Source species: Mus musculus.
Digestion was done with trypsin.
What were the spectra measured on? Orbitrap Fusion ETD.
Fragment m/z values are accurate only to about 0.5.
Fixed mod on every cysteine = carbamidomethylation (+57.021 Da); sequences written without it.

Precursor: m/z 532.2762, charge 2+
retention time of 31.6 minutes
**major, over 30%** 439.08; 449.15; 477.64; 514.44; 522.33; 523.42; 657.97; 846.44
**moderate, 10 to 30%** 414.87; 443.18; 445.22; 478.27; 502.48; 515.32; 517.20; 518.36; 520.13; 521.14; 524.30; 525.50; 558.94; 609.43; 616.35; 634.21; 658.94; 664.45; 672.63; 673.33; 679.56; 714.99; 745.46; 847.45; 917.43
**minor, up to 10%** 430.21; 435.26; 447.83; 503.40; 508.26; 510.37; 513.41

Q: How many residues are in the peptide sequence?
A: 10 residues.

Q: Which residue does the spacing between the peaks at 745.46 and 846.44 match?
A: Here the gap is 100.98, a match for threonine (T) with its residue mass of 101.05.

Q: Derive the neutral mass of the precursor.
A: From (m/z − 1.00728) × 2 we get 1062.538 Da.

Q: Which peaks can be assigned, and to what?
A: y4 430.21, y7 +SEV 745.46, y8 +T 846.44, b6 634.21, b9 +GLL 917.43, b5-H2O 517.20, precursor-H2O^2+ 523.42, y8 isotope 847.45

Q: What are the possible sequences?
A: GCTSEVGLLK
P(correct): 99%
Not ruled out: -

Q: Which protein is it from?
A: Transmembrane protein 45A (Tmem45a, Q60774), residues 252 to 261.

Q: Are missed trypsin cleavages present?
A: Count: 0.

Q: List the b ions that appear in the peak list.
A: b6 and b9.

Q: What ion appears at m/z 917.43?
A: m/z 917.43 = b9; the first 9 residues (GCTSEVGLL), charge 1+.